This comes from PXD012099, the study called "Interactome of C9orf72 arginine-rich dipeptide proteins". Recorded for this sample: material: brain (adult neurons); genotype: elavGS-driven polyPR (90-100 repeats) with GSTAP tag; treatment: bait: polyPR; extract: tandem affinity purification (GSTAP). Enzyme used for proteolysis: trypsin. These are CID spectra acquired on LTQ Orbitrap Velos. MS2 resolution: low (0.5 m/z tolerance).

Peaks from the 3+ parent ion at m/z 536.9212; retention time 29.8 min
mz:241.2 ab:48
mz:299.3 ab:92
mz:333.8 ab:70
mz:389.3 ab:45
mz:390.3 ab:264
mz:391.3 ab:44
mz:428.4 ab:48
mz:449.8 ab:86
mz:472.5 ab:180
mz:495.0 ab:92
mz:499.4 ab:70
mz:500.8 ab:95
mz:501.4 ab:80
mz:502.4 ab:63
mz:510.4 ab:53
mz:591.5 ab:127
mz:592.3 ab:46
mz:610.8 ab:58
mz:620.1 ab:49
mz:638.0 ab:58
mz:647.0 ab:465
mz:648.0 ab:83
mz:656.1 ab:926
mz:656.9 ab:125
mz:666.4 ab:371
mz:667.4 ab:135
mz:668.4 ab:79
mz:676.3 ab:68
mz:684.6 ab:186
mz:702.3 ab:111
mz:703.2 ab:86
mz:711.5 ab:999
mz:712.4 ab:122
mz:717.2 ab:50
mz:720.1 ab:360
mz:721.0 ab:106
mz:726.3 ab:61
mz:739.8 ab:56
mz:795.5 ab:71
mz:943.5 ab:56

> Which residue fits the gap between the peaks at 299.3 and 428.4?
The interval measures 129.1 and matches glutamate (E), residue mass 129.0.

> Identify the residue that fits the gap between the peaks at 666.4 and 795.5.
Between the peaks lies a gap of 129.1, matching glutamate (E), for which the residue mass is 129.0.

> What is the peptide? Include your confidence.
- (+57.02)-IQEKEEEFENTR (85%)

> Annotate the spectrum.
- b2, 299.3
- y5^2, 333.8
- y3, 390.3
- y3+i, 391.3
- b3, 428.4
- b7^2, 472.5
- y4-H2O, 501.4
- y9^2, 591.5
- y10-H2O^2, 647.0
- y10^2, 656.1
- y5, 666.4
- y11^2, 720.1
- y6, 795.5
- b7, 943.5

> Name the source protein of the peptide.
Myosin heavy chain, muscle (Mhc, P05661), residues 1575 to 1586 (not unique: other genes encoding it, 1).

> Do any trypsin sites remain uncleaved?
missed=1; after K4.

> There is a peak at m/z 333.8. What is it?
m/z 333.8 is assigned as y5^2, that is, the last 5 residues (FENTR), charge 2+.

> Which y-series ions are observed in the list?
y3, y5, y6, y9, y10 and y11.